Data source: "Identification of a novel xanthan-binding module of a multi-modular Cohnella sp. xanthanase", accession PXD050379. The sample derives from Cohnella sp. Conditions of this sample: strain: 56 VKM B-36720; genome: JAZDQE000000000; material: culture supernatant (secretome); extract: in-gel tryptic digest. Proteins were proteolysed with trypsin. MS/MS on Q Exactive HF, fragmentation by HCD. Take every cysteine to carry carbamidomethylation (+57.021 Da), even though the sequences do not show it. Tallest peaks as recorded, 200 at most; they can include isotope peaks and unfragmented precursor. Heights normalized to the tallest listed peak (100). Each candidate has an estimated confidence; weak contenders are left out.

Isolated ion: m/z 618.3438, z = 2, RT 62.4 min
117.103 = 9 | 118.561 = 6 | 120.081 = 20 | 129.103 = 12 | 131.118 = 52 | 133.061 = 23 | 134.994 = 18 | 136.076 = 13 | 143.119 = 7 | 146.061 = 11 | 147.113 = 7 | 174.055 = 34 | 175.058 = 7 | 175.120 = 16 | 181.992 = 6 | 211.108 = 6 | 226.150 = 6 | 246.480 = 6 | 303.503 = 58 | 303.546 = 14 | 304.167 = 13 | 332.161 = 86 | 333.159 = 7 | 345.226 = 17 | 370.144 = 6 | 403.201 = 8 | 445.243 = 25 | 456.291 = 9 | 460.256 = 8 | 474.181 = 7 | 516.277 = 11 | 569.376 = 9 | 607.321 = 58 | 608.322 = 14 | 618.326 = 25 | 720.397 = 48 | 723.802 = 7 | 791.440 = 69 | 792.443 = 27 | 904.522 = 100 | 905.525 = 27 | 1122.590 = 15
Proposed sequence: LW[Dioxidation]LAIFDAVR
P(correct): 0.90
Next best: n/a
Modified residues: dioxidation on W2 | Intensity explained: 61% | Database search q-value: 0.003 | Source protein: Aminopeptidase (KB449_16580, A0ABT6TIN9) | Residues: 169-178 | Order taken from the database: A8-V9
Ion assignments: y1 at 175.12, y3 at 345.23, y4 at 460.26, y5 at 607.32, y5^2+ at 304.17, y6 at 720.40, y7 at 791.44, y8 at 904.52, y9 at 1122.59, b2 at 332.16, b3 at 445.24, b4 at 516.28, int(W[Dioxidation]LA) at 403.20, Imm-F at 120.08, y5 isotope at 608.32, y7 isotope at 792.44, y8 isotope at 905.53